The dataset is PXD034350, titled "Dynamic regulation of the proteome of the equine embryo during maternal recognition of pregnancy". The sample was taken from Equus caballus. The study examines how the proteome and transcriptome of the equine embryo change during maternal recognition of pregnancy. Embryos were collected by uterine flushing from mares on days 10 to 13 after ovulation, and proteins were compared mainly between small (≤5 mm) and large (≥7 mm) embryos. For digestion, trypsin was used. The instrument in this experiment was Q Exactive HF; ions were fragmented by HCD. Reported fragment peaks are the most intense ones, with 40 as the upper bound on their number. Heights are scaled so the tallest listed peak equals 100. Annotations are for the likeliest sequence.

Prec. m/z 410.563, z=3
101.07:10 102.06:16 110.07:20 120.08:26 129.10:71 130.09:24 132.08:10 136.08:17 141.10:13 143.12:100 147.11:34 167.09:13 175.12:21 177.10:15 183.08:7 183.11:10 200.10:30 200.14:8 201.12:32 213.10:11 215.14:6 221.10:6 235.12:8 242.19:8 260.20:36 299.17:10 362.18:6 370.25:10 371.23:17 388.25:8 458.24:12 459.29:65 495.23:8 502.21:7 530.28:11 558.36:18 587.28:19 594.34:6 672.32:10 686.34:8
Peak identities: 101.07: immonium Q; 102.06: immonium E; 129.10: y1-18; 130.09: y1-17; 141.10: b2-18^2+; 143.12: a1; 147.11: y1; 200.10: int AQ; 242.19: y2-18; 260.20: y2; 299.17: int VAQ; 370.25: y3-18; 371.23: y3-17; 388.25: y3; 459.29: y4; 530.28: y9^2+; 558.36: y5; 672.32: b5
Candidate: [Carbamidomethyl]-LKDEEVAQLK [45%]; LKD[Carbamidomethyl]EEVAQLK [10%]; LKDE[Carbamidomethyl]EVAQLK [10%]; LKDEE[Carbamidomethyl]VAQLK [10%]
The doubt is over which residue is modified.
Observed mass: 1228.667 Da